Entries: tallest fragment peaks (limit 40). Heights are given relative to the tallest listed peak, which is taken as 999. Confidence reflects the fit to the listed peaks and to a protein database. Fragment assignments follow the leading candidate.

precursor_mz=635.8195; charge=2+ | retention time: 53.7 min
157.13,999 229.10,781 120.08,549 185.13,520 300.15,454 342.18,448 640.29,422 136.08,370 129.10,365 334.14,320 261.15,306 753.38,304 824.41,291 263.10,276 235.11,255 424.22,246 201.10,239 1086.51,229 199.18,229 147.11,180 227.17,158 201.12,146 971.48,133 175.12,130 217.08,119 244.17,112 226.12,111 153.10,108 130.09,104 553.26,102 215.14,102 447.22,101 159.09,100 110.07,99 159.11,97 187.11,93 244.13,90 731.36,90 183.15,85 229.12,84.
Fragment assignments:
ion	m/z
y1	147.11
y2	261.15
y3	424.22
y4	553.26
y5	640.29
y6	753.38
y7	824.41
y8	971.48
y9	1086.51
b2	185.13
b3	300.15
b4	447.22
y1-H2O	129.10
y1-NH3	130.09
y2-NH3	244.13
a2	157.13
IS internal	201.12
SE internal	217.08
LD internal	229.12
DF-CO internal	235.11
DF internal	263.10
DFA internal	334.14
imm. F	120.08
imm. Y	136.08
Putative peptide: ALDFAISEYNK
Reliability: 99%
Alternative assignments: n/a
PTMs: none
Molecular formula: C58H87N13O19
Calculated mass: 1269.6241 Da
Precursor mass error: +0.3 ppm
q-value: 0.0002
From protein: Cystatin-D (CST5, P28325)
Protein positions: 47-57
Taxon: Homo sapiens
Measured neutral mass: 1269.624 Da
Termini: one end was not made by the enzyme
Order not fixed by the main ion series: A1-L2

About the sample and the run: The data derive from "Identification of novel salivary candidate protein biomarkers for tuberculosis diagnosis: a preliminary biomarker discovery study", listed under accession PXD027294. Organism(s): Homo sapiens. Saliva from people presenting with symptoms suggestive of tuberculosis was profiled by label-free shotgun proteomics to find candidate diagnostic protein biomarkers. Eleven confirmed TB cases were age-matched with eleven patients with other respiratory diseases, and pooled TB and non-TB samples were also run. Experimental condition: material: saliva. Proteins were cut into peptides with trypsin. Fragmentation by HCD; spectra measured on Q Exactive.